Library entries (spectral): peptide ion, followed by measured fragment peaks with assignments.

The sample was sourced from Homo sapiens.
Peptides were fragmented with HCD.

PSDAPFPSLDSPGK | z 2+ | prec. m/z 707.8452
m_z 157.092, i 86; m_z 185.086, i 112; m_z 204.128, i 60; m_z 217.127, i 43
m_z 282.101, i 113; m_z 300.111, i 561; m_z 300.148, i 46; m_z 301.179, i 178
m_z 343.152, i 177; m_z 371.154, i 510, ion b4; m_z 388.217, i 168, ion y4; m_z 413.201, i 65, ion internal PSLD
m_z 468.207, i 68, ion b5; m_z 500.235, i 48, ion internal PSLDS; m_z 503.245, i 76, ion y5; m_z 587.268, i 49
m_z 615.274, i 79, ion b6; m_z 629.301, i 62; m_z 657.321, i 44, ion internal PFPSLD; m_z 700.338, i 53
m_z 702.376, i 97; m_z 703.372, i 141; m_z 744.351, i 56; m_z 769.357, i 82
m_z 787.374, i 61; m_z 800.412, i 611, ion y8; m_z 815.470, i 44; m_z 816.467, i 66
m_z 931.453, i 60; m_z 947.478, i 119, ion y9; m_z 1016.503, i 47; m_z 1018.492, i 52
m_z 1026.525, i 47, ion y10-H2O; m_z 1027.481, i 46; m_z 1044.532, i 999, ion y10; m_z 1105.521, i 64
m_z 1115.567, i 139, ion y11; m_z 1230.598, i 141, ion y12; m_z 1234.568, i 43; m_z 1317.629, i 153, ion y13
ID confidence: very strong, 99%